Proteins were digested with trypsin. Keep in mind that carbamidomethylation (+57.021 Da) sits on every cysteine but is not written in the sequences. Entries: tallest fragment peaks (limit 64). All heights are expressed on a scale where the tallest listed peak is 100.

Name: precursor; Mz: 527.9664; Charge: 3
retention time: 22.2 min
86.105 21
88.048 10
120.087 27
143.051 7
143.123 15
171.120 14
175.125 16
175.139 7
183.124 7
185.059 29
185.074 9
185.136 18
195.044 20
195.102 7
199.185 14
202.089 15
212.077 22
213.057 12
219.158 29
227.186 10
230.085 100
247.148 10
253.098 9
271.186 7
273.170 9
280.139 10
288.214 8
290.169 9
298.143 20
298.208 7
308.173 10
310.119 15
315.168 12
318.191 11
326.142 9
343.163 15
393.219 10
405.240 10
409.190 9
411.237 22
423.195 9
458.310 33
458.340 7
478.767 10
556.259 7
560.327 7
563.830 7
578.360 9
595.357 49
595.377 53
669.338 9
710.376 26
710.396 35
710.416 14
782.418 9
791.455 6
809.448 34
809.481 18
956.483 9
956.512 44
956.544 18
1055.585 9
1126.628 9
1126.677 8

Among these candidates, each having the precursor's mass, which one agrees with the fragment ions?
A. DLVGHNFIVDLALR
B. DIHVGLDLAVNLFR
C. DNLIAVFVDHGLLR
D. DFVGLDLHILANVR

C. b and y ions that find a matching peak: 0 for A, 0 for B, 11 for C and 0 for D.

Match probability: 0.99
Fragment annotation:
308.173	int(HGL)
315.168	a3
343.163	b3
405.240	y7++
458.310	y4
478.767	y8++
563.830	y10++
595.377	y5
710.396	y6
791.455	y7-H2O
809.448	y7
956.544	y8
1055.585	y9
1126.628	y10